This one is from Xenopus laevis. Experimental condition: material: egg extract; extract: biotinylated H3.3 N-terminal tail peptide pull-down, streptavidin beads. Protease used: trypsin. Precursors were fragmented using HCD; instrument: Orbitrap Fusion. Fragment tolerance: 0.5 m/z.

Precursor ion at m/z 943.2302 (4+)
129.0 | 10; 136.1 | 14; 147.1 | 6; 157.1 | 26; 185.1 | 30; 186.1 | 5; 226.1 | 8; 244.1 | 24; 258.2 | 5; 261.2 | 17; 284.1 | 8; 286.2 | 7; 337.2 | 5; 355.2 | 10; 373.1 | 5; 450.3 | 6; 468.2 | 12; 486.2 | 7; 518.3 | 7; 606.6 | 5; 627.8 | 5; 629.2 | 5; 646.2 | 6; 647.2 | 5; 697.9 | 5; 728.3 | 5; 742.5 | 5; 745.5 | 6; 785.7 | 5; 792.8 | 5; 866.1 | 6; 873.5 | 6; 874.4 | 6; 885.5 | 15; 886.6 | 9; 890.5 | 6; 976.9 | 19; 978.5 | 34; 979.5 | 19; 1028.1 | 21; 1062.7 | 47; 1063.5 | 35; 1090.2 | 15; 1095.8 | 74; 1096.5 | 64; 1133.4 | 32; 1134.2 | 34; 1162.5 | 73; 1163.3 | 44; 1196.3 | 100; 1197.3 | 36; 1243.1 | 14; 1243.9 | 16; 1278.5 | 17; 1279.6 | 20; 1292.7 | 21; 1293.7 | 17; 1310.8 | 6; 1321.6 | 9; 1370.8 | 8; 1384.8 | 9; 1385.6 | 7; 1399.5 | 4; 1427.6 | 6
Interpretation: ALTSLVEQVRDDQEMVGEQRLELQEQVQSGLNK, probability 0.99
PTMs: none
Chemical formula: C157H265N47O58S
Calculated monoisotopic mass: 3768.8952 Da
Mass error: -0.9 ppm
Explained intensity: 62%
Bonds covered: 19 of 32
Order taken from the database: A1-L2, E7-Q8, V9-D11, D12-E14, G17-E18, Q19-E22, L23-Q24, S29-L31
Fragment matches: y1-H2O 129.0 | y1 147.1 | a2 157.1 | b2 185.1 | y2-NH3 244.1 | a3 258.2 | y2 261.2 | b3 286.2 | b4-H2O 355.2 | b5-H2O 468.2 | b5 486.2 | y5 518.3 | y6-NH3 629.2 | y6 646.2 | y7 745.5 | b14^2+ 792.8 | y8 873.5 | y15^2+ 885.5 | y25^3+ 976.9 | y17^2+ 978.5 | y18^2+ 1028.1 | y27^3+ 1062.7 | y28^3+ 1095.8 | y29^3+ 1133.4 | b20-H2O^2+ 1134.2 | y30^3+ 1162.5 | y31^3+ 1196.3 | y11 1243.9 | y22^2+ 1279.6 | b12-NH3 1310.8 | b24^2+ 1384.8